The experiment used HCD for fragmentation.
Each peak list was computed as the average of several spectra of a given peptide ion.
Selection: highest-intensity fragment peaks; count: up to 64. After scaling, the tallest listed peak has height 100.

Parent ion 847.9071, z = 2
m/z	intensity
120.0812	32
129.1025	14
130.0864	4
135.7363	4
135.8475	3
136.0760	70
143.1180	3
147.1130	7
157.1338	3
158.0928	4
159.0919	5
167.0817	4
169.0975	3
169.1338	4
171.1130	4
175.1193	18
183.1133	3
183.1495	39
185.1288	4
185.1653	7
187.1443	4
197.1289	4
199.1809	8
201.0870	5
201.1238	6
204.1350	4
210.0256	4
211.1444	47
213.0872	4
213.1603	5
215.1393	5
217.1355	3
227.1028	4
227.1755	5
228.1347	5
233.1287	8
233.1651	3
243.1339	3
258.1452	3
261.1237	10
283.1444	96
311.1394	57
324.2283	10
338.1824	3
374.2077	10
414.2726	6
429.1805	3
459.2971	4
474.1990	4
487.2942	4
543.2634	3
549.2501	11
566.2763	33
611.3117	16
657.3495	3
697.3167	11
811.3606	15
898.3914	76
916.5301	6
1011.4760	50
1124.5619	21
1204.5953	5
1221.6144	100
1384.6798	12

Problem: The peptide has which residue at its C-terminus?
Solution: Arginine, symbol R.

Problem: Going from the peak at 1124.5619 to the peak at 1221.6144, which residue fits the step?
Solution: The gap is 97.0525, which matches proline (P), residue mass 97.0528.

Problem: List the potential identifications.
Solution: YFYPLISNMPMYR (prob. 99%)

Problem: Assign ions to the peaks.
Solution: imm F 120.0812, imm Y 136.0760, y1-NH3 158.0928, y1 175.1193, internal IS-H2O 183.1133, internal PL-CO 183.1495, internal LI-CO 199.1809, internal IS 201.1238, internal PL 211.1444, internal LI 227.1755, internal YP-CO 233.1287, internal YP 261.1237, a2 283.1444, b2 311.1394, internal PLI 324.2283, y2 338.1824, internal YPL 374.2077, b3 474.1990, internal YPLI 487.2942, y4-NH3 549.2501, y4 566.2763, y10++ 611.3117, y5 697.3167, y6 811.3606, y7 898.3914, y8 1011.4760, y9 1124.5619, y10-NH3 1204.5953, y10 1221.6144, y11 1384.6798

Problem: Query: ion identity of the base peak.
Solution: The identity of the m/z 1221.6144 peak is y10: the last 10 residues (PLISNMPMYR), charge 1+.